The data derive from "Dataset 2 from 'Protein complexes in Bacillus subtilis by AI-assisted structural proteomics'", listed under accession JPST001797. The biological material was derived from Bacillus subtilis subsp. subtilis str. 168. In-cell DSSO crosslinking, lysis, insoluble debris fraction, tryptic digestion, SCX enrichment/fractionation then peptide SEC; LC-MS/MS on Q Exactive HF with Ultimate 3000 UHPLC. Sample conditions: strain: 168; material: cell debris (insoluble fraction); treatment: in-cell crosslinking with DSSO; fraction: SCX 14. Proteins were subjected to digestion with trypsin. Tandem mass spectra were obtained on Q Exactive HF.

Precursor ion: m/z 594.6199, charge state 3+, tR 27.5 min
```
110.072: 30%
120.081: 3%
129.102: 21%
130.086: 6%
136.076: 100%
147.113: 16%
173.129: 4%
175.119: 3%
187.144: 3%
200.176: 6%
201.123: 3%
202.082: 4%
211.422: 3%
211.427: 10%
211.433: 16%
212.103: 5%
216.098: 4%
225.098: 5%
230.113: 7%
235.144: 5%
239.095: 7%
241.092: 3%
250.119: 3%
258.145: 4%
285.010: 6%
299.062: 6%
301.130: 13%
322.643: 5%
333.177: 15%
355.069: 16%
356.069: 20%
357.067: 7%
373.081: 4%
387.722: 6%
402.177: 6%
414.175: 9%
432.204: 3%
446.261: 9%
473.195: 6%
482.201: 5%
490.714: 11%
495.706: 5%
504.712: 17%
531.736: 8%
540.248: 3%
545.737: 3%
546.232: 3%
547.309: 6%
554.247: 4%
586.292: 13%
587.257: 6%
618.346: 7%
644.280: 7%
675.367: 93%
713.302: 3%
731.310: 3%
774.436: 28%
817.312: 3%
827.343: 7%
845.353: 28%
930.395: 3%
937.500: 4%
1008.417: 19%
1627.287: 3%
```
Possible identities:
- YHTNAGSNYVGATIGEK (prob. 0.99)
Modifications: none
Formula: C77H116N22O27
Mass error: -0.1 ppm
Explained intensity: 72%
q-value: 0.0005
Organism: Bacillus subtilis
Residues the ladder does not order: Y1-H2, N4-A5, G15-E16
Assigned peaks:
```
110.072: 30% [immonium H]
120.081: 3% [unknown]
129.102: 21% [y1-H2O]
130.086: 6% [y1-NH3]
136.076: 100% [immonium Y]
147.113: 16% [y1]
173.129: 4% [unknown]
175.119: 3% [unknown]
187.144: 3% [unknown]
200.176: 6% [unknown]
201.123: 3% [unknown]
202.082: 4% [internal-SN]
211.422: 3% [unknown]
211.427: 10% [unknown]
211.433: 16% [unknown]
212.103: 5% [internal-GAT-H2O]
216.098: 4% [internal-TN]
225.098: 5% [unknown]
230.113: 7% [internal-GAT]
235.144: 5% [unknown]
239.095: 7% [unknown]
241.092: 3% [unknown]
250.119: 3% [unknown]
258.145: 4% [y2-H2O]
285.010: 6% [unknown]
299.062: 6% [unknown]
301.130: 13% [b2]
322.643: 5% [b6++]
333.177: 15% [y3]
355.069: 16% [unknown]
356.069: 20% [unknown]
357.067: 7% [unknown]
373.081: 4% [unknown]
387.722: 6% [y8++]
402.177: 6% [b3]
414.175: 9% [b8-H2O++]
432.204: 3% [unknown]
446.261: 9% [y4]
473.195: 6% [unknown]
482.201: 5% [unknown]
490.714: 11% [unknown]
495.706: 5% [b9-H2O++]
504.712: 17% [b9++]
531.736: 8% [unknown]
540.248: 3% [unknown]
545.737: 3% [b10-NH3++]
546.232: 3% [unknown]
547.309: 6% [y5]
554.247: 4% [b10++]
586.292: 13% [unknown]
587.257: 6% [b5]
618.346: 7% [y6]
644.280: 7% [b6]
675.367: 93% [y7]
713.302: 3% [b7-H2O]
731.310: 3% [b7]
774.436: 28% [y8]
817.312: 3% [unknown]
827.343: 7% [b8-H2O]
845.353: 28% [b8]
930.395: 3% [unknown]
937.500: 4% [y9]
1008.417: 19% [b9]
1627.287: 3% [unknown]
```